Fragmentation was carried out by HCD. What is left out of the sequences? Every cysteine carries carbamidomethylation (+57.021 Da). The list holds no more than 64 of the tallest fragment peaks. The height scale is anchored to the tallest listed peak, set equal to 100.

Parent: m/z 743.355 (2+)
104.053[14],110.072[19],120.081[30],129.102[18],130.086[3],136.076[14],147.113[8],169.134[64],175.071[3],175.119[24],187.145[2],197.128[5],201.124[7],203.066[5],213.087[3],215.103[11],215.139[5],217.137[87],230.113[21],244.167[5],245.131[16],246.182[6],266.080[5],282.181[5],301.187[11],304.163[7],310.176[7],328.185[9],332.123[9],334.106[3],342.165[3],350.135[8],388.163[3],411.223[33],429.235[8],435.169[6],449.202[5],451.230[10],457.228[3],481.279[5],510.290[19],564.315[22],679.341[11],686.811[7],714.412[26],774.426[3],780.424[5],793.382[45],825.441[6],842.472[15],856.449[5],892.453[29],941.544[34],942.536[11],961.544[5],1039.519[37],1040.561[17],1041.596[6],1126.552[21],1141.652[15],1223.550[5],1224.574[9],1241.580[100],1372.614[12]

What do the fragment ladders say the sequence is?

Since the precursor at m/z 743.355 has charge 2+, its neutral mass is 1484.695 Da.

The y ladder begins at 19.018 (water plus a proton) and is read from the C-terminus:
y1 175.119: +156.101 = R
y2 304.163: +129.044 = E
y3 451.230: +147.067 = F
y4 564.315: +113.085 = L/I
y5 679.341: +115.026 = D
y6 793.382: +114.041 = N
y7 892.453: +99.071 = V
y8 1039.519: +147.066 = F
y9 1126.552: +87.033 = S
y10 1241.580: +115.028 = possibly D
y11 1372.614: +131.034 = M
From: last y ion; to: whole peptide (MH+); difference: 113.09 = L/I

What the steps support is LM{115.028}SFVNDLFER; they leave the rest open. Mass does not tell L from I, so L stands for either.

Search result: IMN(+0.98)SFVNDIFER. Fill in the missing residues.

N(+0.98) accounts for the 115.028 gap (calc. 115.027).
Whole peptide: calculated 1484.697 Da, measured 1484.695.

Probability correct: 99%
Peak labels: 104.053 immonium M | 120.081 immonium F | 175.071 internal N(+0.98)S-CO | 175.119 y(1) | 203.066 internal N(+0.98)S | 217.137 a(2) | 245.131 b(2) | 304.163 y(2) | 332.123 internal N(+0.98)SF-H2O | 334.106 internal MN(+0.98)S | 350.135 internal N(+0.98)SF | 449.202 internal N(+0.98)SFV | 451.230 y(3) | 564.315 y(4) | 679.341 y(5) | 686.811 y(11)^2+ | 793.382 y(6) | 892.453 y(7) | 1039.519 y(8) | 1126.552 y(9) | 1241.580 y(10) | 1372.614 y(11)